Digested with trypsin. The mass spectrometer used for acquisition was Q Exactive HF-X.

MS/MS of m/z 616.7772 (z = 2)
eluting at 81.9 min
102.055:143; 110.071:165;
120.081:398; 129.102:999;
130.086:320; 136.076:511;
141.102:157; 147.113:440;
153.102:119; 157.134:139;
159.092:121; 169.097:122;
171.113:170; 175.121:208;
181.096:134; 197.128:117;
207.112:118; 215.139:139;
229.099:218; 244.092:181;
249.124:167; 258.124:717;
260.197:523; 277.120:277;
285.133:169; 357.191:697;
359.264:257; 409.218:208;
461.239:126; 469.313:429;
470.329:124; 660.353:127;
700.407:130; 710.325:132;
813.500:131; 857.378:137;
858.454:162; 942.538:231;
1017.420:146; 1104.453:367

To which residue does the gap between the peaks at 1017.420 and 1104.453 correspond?
The distance between the peaks is 87.033, which fits the residue mass of serine (S), 87.032.

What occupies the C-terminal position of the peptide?
That is arginine (R).

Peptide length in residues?
Length: 9 residues.

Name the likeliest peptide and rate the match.
KSC[Carbamidomethyl]FWDFSR, 99%

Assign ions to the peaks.
175.12 (y1) | 409.22 (y3) | 710.33 (y5) | 1017.42 (y7) | 1104.45 (y8) | 120.08 (imm(F)) | 159.09 (imm(W))

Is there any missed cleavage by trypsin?
Uncut after K1; total 1.

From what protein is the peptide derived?
Microtubule-associated protein futsch (DPMN_103399, A0A9D4H9P8, Dreissena polymorpha), residues 235 to 243.